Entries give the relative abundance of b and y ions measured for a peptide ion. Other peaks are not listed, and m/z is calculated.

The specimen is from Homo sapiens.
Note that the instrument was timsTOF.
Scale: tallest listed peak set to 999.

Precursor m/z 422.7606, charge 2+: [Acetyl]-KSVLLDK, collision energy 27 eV
262.140		999 <y2>
357.213		500 <b3>
375.224		274 <y3>
470.297		514 <b4>
488.308		598 <y4>
587.376		331 <y5>
674.408		992 <y6>

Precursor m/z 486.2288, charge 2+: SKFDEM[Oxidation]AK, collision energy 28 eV
216.134		656 <b2>
363.203		509 <b3>
365.185		600 <y3>
478.230		502 <b4>
494.228		680 <y4>
609.255		233 <y5>
756.323		999 <y6>

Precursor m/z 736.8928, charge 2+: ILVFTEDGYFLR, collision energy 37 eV
227.175		506 <b2>
288.203		162 <y2>
326.244		885 <b3>
435.271		204 <y3>
473.312		201 <b4>
574.360		123 <b5>
598.335		162 <y4>
655.356		999 <y5>
703.403		237 <b6>
770.383		357 <y6>
818.429		110 <b7>
899.426		217 <y7>
1000.473		522 <y8>
1147.542		707 <y9>
1246.610		487 <y10>
1359.694		117 <y11>

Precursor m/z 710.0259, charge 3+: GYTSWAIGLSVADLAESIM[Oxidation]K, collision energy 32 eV
322.140		553 <b3>
407.232		598 <y3>
409.172		999 <b4>
494.264		825 <y4>
546.784		908 <y10++>
595.251		893 <b5>
623.307		522 <y5>
666.288		568 <b6>
694.344		394 <y6>
731.895		787 <y14++>
779.372		462 <b7>
807.428		280 <y7>
836.394		379 <b8>
922.455		333 <y8>
993.492		424 <y9>
1036.510		325 <b10>
1179.593		787 <y11>
1349.698		333 <y13>